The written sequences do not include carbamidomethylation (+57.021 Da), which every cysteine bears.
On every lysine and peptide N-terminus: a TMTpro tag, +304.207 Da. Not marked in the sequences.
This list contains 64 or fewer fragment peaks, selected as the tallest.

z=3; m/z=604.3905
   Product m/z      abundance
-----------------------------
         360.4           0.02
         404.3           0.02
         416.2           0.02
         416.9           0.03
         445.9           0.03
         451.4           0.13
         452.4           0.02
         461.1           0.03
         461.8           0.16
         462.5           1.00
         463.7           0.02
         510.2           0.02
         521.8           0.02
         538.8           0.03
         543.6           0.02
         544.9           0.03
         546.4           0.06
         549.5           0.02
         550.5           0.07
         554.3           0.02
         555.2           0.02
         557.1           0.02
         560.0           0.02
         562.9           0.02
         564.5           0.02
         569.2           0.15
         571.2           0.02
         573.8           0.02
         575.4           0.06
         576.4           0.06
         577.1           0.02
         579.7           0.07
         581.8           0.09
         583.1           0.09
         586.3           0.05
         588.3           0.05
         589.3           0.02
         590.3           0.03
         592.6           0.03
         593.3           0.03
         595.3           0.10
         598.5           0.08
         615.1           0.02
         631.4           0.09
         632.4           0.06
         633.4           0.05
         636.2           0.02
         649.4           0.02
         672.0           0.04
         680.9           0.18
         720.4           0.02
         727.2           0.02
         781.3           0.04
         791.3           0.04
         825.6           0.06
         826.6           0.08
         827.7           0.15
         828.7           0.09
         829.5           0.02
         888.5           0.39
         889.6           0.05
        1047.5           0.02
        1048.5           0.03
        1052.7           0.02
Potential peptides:
* KADPAAVVK 99%
PTMs: only the fixed ones
Molecular formula: C64[13C]21H146N14[15N]6O21
Monoisotopic mass: 1810.1498 Da
Error: -0.1 ppm
Bonds covered: 5 of 8
Neutral mass: 1810.150 Da
Ion assignments:
- 451.4: y1
- 550.5: y2
- 649.4: y3
- 720.4: y4
- 888.5: y6
- 462.5: b3^2
- 546.4: b5^2
- 581.8: b6^2
- 631.4: b7^2
- 680.9: b8^2
- 452.4: y1 M+1
- 889.6: y6 M+1

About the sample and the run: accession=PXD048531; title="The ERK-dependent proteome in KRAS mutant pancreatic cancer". Source species: Homo sapiens. The study maps ERK-dependent protein and phosphosite changes in KRAS mutant pancreatic cancer cell lines treated with the selective ERK1/2 inhibitor SCH772984 or DMSO for 1 and 24 h. Each cell line forms one TMTpro 16-plex set (quadruplicates per condition and time), fractionated by high-pH reversed phase and analysed for global proteome and Fe-NTA/TiO2-enriched phosphoproteome. Digestion enzyme: trypsin. The measurements used Orbitrap Fusion Lumos as the mass spectrometer and CID for fragmentation. Fragment m/z values are accurate only to about 0.5.